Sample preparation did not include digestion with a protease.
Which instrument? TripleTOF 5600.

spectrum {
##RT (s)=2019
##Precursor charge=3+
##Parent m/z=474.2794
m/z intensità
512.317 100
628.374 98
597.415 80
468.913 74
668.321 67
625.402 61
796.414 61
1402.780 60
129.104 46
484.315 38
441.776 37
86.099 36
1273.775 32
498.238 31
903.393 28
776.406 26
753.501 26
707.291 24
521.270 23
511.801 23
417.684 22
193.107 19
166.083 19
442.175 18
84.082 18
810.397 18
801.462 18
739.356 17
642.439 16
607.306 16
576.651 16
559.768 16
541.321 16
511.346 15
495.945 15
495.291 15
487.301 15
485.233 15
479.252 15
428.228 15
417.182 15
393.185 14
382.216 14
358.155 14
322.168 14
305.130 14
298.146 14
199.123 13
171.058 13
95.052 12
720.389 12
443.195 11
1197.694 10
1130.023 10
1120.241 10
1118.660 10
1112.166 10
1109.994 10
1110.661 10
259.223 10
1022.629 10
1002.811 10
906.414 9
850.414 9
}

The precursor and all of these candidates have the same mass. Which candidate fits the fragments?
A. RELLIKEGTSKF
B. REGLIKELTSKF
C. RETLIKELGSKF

Answer: A

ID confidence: 99%
Assignments: 84.082 = imm K-NH3 | 86.099 = imm L/I | 166.083 = y1+ | 382.216 = b3-NH3+ | 441.776 = b7++ | 484.315 = LIKE internal | 495.291 = b4-NH3+ | 511.801 = y9++ | 512.317 = b4+ | 521.270 = y5-H2O+ | 625.402 = b5+ | 628.374 = b11++ | 668.321 = y6+ | 753.501 = b6+ | 796.414 = y7+ | 1118.660 = y10-NH3+